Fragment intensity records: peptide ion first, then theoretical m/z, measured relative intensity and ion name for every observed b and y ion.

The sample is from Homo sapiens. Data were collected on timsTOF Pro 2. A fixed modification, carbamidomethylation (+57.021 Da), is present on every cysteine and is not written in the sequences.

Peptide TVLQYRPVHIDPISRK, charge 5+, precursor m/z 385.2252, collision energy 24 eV
BEGIN PEAKS
- 390.246[39.5] (y3)
- 503.330[84.4] (y4)
- 600.383[100.0] (y5)
- 715.410[94.5] (y6)
- 761.430[56.0] (b6)
- 804.952[79.8] (y13^2)
- 828.494[88.1] (y7)
END PEAKS

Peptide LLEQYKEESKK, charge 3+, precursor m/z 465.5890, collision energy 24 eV
BEGIN PEAKS
- 275.208[21.5] (y2)
- 362.240[32.3] (y3)
- 491.282[54.7] (y4)
- 520.275[42.8] (y8^2)
- 584.796[100.0] (y9^2)
- 620.325[25.4] (y5)
- 641.338[50.5] (y10^2)
- 748.420[27.3] (y6)
- 911.483[32.3] (y7)
- 1039.542[12.7] (y8)
- 1120.552[21.0] (b9)
END PEAKS

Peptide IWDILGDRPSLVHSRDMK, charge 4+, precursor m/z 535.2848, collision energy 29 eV
BEGIN PEAKS
- 278.153[38.3] (y2)
- 300.171[20.9] (b2)
- 387.190[58.1] (y6^2)
- 393.180[32.0] (y3)
- 415.198[51.4] (b3)
- 528.282[41.1] (b4)
- 536.782[48.2] (y9^2)
- 549.281[32.0] (y4)
- 585.308[47.8] (y10^2)
- 636.313[25.3] (y5)
- 720.872[26.1] (y12^2)
- 749.383[41.1] (y13^2)
- 773.372[25.3] (y6)
- 805.925[100.0] (y14^2)
- 862.467[61.3] (y15^2)
- 872.441[37.5] (y7)
- 919.981[71.5] (y16^2)
- 996.510[23.3] (b17^2)
- 1066.568[13.4] (b9)
- 1072.557[12.3] (y9)
- 1169.609[17.8] (y10)
END PEAKS